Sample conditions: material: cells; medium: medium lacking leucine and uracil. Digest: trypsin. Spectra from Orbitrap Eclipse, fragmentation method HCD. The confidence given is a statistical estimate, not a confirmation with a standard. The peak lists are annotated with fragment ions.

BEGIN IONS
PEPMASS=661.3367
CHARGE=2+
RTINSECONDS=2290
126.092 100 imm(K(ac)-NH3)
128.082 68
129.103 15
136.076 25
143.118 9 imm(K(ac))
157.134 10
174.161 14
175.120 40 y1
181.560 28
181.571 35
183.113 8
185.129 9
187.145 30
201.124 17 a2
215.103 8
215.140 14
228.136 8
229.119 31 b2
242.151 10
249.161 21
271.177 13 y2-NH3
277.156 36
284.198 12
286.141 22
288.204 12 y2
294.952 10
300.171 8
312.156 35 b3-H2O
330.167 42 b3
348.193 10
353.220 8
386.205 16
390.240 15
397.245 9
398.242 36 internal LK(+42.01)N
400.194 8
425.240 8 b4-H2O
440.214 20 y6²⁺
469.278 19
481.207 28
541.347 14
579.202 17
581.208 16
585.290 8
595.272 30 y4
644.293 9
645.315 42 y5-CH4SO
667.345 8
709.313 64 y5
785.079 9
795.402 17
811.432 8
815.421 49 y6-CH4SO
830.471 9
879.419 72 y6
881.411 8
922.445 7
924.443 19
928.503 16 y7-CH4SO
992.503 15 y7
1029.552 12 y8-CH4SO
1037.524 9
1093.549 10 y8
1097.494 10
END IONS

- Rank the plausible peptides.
  LDTLK(+42.01)NC(+57.02)M(+15.99)LR
Certainty: 99%